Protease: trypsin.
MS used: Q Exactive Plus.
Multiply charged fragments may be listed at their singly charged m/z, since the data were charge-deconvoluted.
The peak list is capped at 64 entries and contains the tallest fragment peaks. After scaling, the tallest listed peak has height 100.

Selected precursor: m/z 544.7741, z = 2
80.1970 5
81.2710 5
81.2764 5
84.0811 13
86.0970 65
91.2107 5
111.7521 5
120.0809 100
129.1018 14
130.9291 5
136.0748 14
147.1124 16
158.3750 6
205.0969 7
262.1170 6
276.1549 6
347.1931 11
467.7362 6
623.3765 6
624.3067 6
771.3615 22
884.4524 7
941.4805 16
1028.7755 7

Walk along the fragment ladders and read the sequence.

The precursor ion at m/z 544.7741 carries charge 2+, so its neutral mass is 1087.534 Da.

y ladder, starting at 19.018 for water plus a proton, read from the C-terminus:
y1 147.1124: +128.0946 = K
y2 276.1549: +129.0425 = E
y3 347.1931: +71.0382 = A
y5 624.3067: +277.1136 = a mass that would fit N + Y
y6 771.3615: +147.0548 = F
y7 884.4524: +113.0909 = L/I
y8 941.4805: +57.0281 = G
What remains between the final y ion and the whole peptide (MH+)? 147.06 = F

From these steps alone: FGLF[277.1136 Da]AEK. Any L could be I.

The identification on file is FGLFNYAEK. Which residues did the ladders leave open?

The gap of 277.1136 is NY, calculated 277.106.
Peptide mass: 1087.534 Da (calculated).

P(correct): 99%
Matched peaks: immonium F at 120.0809; immonium L/I at 86.0970; y_6 at 771.3615; y_1 at 147.1124; y_8 at 941.4805; immonium Y at 136.0748; y_1-H2O at 129.1018; immonium K-NH3 at 84.0811; y_3 at 347.1931; y_7 at 884.4524; b_2 at 205.0969; y_2 at 276.1549; y_5 at 624.3067; int. FN at 262.1170